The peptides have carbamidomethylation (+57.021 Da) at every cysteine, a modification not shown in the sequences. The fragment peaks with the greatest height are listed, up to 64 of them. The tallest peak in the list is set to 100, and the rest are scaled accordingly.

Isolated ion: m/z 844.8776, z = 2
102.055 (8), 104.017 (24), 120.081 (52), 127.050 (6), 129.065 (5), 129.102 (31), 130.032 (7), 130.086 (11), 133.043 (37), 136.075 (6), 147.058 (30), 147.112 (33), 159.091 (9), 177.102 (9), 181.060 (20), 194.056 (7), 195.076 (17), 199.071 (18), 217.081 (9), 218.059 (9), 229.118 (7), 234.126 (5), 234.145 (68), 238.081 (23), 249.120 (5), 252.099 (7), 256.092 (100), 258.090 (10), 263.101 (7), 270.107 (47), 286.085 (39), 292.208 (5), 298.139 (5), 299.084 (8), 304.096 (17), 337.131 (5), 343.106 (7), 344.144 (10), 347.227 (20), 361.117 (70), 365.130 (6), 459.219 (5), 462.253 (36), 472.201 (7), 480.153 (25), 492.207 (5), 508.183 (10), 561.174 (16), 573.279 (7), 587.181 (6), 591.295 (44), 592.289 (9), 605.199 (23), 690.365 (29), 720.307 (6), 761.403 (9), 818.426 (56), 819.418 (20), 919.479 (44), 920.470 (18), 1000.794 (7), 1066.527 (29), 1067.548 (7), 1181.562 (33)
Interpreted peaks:
ion	m/z
y1 +K	147.112
y2 +S	234.145
y3 +I	347.227
y4 +D	462.253
y5 +E	591.295
y6 +V	690.365
y7 +A	761.403
y8 +G	818.426
y9 +T	919.479
y10 +F	1066.527
y11 +D	1181.562
b2 +[Acetyl]-TC	304.096
b3 +G	361.117
b4 +F	508.183
y1-H2O	129.102
y1-NH3	130.086
y5-H2O	573.279
b2-H2O	286.085
b3-H2O	343.106
b5-H2O	605.199
internal GA	129.065
internal CG	218.059
internal VE	229.118
internal FT	249.120
internal FD	263.101
internal VED	344.144
internal CGFD	480.153
imm(E)	102.055
imm(F)	120.081
imm(C(cam))	133.043
Putative peptide: [Acetyl]-TCGFDFTGAVEDISK
Confidence: confident, 99%
Also possible: none
Modified residues: acetylation on the N-terminus; Molecular formula: C73H109N17O27S; Backbone bonds with an ion: 13 of 14; Precursor neutral mass: 1687.741 Da; Residues the ladder does not order: T1-C2

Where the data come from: The specimen is from Homo sapiens. Conditions of this sample: run type: fraction series; material: post-mortem brain tissue; clinical group: dementia; fraction: ERLIC fraction 17. Protein cleavage by trypsin. Fragmentation type: HCD.